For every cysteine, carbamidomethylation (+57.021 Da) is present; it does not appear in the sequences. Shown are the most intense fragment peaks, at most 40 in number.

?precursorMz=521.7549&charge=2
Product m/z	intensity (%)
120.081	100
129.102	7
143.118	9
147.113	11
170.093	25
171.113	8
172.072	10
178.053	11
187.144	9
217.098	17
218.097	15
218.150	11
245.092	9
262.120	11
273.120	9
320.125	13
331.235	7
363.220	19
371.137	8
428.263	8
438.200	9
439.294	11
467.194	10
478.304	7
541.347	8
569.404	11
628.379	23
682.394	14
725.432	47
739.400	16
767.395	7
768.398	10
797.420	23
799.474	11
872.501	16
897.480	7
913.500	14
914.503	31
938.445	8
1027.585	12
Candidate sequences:
* NMDGFFIAK [strong]
Share of listed intensity explained: 36%
Bond coverage: 6 of 8
From protein: 28S rRNA (cytosine-C(5))-methyltransferase (Nop2, Q922K7)
Position in protein: 560-568
Neutral mass: 1041.495 Da
Termini: one end was not made by the enzyme
Residues whose order the peaks leave open: N1-M2, G4-F5
Peak labels: F immonium at 120.081, y1-H2O at 129.102, y1 at 147.113, a2 at 218.097, y2 at 218.150, internal DGF at 320.125, y3 at 331.235, internal DGFF at 467.194, y4 at 478.304, y6 at 682.394, y7 at 797.420

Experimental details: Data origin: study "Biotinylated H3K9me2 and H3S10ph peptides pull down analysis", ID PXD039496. The material is from Mus musculus. Sample details: strain: EGFP-SSC cell line; material: spermatogonial stem cell lysate; treatment: H3K9me2 peptide bait; time: 48 h differentiation co-culture; extract: biotin-streptavidin peptide pull-down, on-bead digest. Peptides were produced with trypsin as the protease. Instrument | Orbitrap Fusion Lumos. Note that fragments of known charge are reported as if singly charged.